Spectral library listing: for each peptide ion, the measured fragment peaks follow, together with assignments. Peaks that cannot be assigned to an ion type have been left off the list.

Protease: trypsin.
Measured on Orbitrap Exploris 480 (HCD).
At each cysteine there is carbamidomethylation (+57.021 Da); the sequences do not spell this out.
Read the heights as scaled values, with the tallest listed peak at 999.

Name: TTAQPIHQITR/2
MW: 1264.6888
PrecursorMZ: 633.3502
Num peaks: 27
101.071 984 imm Q
110.071 27 imm H
175.107 83 a2
175.122 27 y1
185.093 93 b2-H2O
203.102 206 b2
256.129 145 b3-H2O
274.139 47 b3
276.167 27 y2
327.687 32 y5 2+
384.192 34 b4-H2O
402.199 91 b4
432.755 203 y7 2+
439.224 27 b8 2+
487.781 85 y8-H2O 2+
488.272 147 y8-NH3 2+
496.784 27 y8 2+
499.247 67 b5
517.310 81 y4
532.304 96 y9 2+
582.833 57 y10 2+
654.368 143 y5
847.479 32 y7-NH3
864.503 999 y7
877.439 170 b8
992.559 92 y8
1063.595 115 y9
How sure: 0.99